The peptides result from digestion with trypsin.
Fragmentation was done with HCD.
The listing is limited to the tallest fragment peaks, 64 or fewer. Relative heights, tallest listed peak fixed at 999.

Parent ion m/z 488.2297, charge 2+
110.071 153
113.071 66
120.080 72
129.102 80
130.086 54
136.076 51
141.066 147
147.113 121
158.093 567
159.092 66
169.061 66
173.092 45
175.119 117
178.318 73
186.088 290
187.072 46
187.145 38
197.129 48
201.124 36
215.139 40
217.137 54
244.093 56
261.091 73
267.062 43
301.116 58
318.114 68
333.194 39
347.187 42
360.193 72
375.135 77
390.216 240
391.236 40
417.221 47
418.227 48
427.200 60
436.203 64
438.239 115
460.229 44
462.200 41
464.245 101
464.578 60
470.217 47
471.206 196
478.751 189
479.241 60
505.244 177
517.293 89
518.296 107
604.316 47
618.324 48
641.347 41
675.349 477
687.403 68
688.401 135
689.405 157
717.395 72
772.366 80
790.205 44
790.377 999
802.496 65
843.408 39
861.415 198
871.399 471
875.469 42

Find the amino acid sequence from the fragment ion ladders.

For the precursor at m/z 488.2297 in charge state 2+, the neutral mass is 974.445 Da.

We read the y series from the C-terminus, starting from water plus a proton (19.018):
y1 147.113: +128.095 = K
y2 333.194: +186.081 = W
y3 390.216: +57.022 = G
y4 505.244: +115.028 = D
y5 618.324: +113.080 = L/I
y6 675.349: +57.025 = G
y7 790.377: +115.028 = D
y8 861.415: +71.038 = A
Last y ion to MH+: 114.04 = N

b ladder (N-terminus first), start = proton (1.007):
b2 186.088: +185.081 = a mass that would fit A + N, or G + Q
b3 301.116: +115.028 = D

NADGLDGWK matches; calculated mass 974.446 Da. The masses do not tell L from I, so that choice is not read from the ladders.

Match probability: 0.99
Labelled peaks:
ion	m/z
y1 +K	147.113
y2 +W	333.194
y3 +G	390.216
y4 +D	505.244
y5 +L	618.324
y6 +G	675.349
y7 +D	790.377
y8 +A	861.415
b2 +NA	186.088
b3 +D	301.116
y1-H2O	129.102
y1-NH3	130.086
y7-H2O	772.366
y8-H2O	843.408
b2-NH3	169.061
a2	158.093
internal-AD	187.072
internal-ADG	244.093
imm. W	159.092